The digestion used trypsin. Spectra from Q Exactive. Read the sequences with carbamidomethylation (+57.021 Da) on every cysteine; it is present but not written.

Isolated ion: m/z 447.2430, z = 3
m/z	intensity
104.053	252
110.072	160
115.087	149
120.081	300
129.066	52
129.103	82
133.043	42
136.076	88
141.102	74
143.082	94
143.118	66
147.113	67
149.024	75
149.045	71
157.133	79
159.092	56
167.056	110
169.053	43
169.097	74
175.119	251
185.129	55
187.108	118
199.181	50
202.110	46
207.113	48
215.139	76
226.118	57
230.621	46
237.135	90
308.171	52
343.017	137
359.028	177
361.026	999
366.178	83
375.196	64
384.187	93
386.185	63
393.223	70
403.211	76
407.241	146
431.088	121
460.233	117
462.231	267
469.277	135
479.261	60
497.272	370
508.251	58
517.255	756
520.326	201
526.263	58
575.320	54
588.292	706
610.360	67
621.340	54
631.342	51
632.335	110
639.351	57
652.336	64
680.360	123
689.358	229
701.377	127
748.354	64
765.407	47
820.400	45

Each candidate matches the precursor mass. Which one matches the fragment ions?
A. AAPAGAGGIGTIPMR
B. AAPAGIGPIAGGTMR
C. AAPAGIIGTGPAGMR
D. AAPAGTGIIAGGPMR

Answer: D

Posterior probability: 99%
Identified fragments: 517.26: y5, 588.29: y6, 497.27: int PAGTGI, 104.05: imm(M), 175.12: y1, 115.09: a2, 701.38: y7, 460.23: y4, 143.08: b2, 384.19: int PAGTG, 403.21: y3, 386.19: y3-NH3, 508.25: b7-H2O, 526.26: b7, 639.35: b8, 226.12: int PAG, 621.34: b8-H2O, 230.62: y4++, 202.11: y3++
Apparently also in the isolation window: HVAVLMGGLSAER/3 at m/z 447.24, with 237.14: b2, 308.17: b3, 375.20: y3, 407.24: b4, 462.23: y4, 520.33: b5, 632.34: y6, 689.36: y7, 765.41: b8, 820.40: y8